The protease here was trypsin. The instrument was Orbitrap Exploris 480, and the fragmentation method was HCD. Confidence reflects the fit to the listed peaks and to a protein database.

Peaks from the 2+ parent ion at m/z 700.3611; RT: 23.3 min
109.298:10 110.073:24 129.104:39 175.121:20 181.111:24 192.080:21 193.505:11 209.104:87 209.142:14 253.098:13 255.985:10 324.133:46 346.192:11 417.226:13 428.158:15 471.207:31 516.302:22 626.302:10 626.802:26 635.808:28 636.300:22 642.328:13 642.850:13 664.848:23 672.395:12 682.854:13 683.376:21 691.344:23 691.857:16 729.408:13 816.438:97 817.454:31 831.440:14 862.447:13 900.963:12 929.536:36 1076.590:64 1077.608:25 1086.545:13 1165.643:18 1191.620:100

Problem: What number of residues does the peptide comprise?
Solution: Residue count: 14.

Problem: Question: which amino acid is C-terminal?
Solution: Arginine, R.

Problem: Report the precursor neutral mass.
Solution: The neutral mass is 1398.708 Da, from (m/z − 1.00728) × 2.

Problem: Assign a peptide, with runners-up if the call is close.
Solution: AHDFISNVVAGGGR
Conf.: 0.99

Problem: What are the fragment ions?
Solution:
| m/z | ion |
|---|---|
| 175.121 | y1 |
| 346.192 | y4 |
| 417.226 | y5 |
| 516.302 | y6 |
| 729.408 | y8 |
| 816.438 | y9 |
| 929.536 | y10 |
| 1076.590 | y11 |
| 1191.620 | y12 |
| 664.848 | y13++ |
| 209.104 | b2 |
| 324.133 | b3 |
| 471.207 | b4 |
| 181.111 | a2 |
| 691.344 | prec-H2O++ |
| 691.857 | prec-NH3++ |
| 110.073 | imm(H) |

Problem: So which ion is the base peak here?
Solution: The ion observed at m/z 1191.620 is y12. It represents the last 12 residues (DFISNVVAGGGR), charge 1+.

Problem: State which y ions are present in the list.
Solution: y1, y4, y5, y6, y8, y9, y10, y11, y12 and y13.